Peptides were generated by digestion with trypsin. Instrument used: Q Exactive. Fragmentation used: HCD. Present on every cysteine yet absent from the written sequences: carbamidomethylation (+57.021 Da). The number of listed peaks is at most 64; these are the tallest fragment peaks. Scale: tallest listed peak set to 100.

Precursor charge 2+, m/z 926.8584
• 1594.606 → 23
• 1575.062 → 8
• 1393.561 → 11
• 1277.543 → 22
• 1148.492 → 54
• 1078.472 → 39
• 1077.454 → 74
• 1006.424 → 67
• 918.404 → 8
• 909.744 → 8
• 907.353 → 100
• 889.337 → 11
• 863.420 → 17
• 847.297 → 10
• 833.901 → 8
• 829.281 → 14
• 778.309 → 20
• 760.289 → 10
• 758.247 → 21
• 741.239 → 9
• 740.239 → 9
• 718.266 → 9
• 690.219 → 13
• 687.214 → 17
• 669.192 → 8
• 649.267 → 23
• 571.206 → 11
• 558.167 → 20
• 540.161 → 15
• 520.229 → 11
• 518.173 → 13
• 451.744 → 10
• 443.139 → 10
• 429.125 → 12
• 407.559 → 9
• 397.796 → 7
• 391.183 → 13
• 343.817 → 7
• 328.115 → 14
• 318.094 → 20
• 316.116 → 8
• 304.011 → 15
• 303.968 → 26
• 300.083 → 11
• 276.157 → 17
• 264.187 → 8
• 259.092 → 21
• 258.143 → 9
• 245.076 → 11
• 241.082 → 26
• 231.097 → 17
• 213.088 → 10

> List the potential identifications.
EESDDEAAVEEEEDEK
Reliability: 99%

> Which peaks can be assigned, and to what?
907.353 y7+ | 1077.454 y9+ | 1006.424 y8+ | 1148.492 y10+ | 241.082 b2-H2O+ | 649.267 y5+ | 1594.606 y14+ | 1277.543 y11+ | 758.247 b7-H2O+ | 259.092 b2+ | 558.167 b5-H2O+ | 318.094 internal SDD | 778.309 y6+ | 231.097 a2+ | 687.214 b6-H2O+ | 276.157 y2+ | 829.281 b8-H2O+ | 328.115 b3-H2O+ | 391.183 y3+ | 889.337 y7-H2O+ | 300.083 internal SDD-H2O | 245.076 internal DE | 520.229 y4+ | 760.289 y6-H2O+ | 847.297 b8+ | 443.139 b4-H2O+ | 258.143 y2-H2O+ | 316.116 internal DEA

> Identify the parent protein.
Endoplasmin (HSP90B1, Q95M18), residues 304 to 319.